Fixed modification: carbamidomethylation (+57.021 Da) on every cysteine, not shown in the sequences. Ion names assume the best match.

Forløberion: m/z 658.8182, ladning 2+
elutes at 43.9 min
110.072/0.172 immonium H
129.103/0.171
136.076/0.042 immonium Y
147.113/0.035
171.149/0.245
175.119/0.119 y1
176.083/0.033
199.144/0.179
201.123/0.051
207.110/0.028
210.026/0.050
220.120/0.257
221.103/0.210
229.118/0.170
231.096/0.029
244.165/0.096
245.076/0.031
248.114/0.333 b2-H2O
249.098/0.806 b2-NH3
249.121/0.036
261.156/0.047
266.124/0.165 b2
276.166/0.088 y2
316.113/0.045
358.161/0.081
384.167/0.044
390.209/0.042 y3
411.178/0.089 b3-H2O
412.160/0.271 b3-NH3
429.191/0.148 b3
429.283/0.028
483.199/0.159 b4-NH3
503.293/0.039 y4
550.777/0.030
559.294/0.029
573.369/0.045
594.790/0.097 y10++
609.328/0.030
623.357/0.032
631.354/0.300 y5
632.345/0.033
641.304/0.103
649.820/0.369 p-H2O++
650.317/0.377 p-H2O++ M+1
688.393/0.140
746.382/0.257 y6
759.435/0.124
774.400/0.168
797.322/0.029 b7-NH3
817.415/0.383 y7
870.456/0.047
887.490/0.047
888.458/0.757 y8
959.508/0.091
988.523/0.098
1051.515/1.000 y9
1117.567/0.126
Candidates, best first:
* QHYAADQINTR	very high, 99%
Chemical formula: C55H85N19O19 | Calculated mass: 1315.6269 Da | Precursor error: -3.8 ppm | Bonds covered: 10 of 10 | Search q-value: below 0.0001 | Source protein: Spectrin alpha chain (alpha-Spec, P13395) | Residues: 645-655 | Protein's organism: Drosophila melanogaster | Neutral mass: 1315.622 Da | Stretches of unproven order: none

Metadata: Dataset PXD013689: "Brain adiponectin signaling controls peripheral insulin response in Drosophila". This sample is of Drosophila melanogaster origin. Sample details: material: whole larvae lysate; extract: anti-Myc immunoprecipitation. The digestion used trypsin. These spectra were measured on Q Exactive.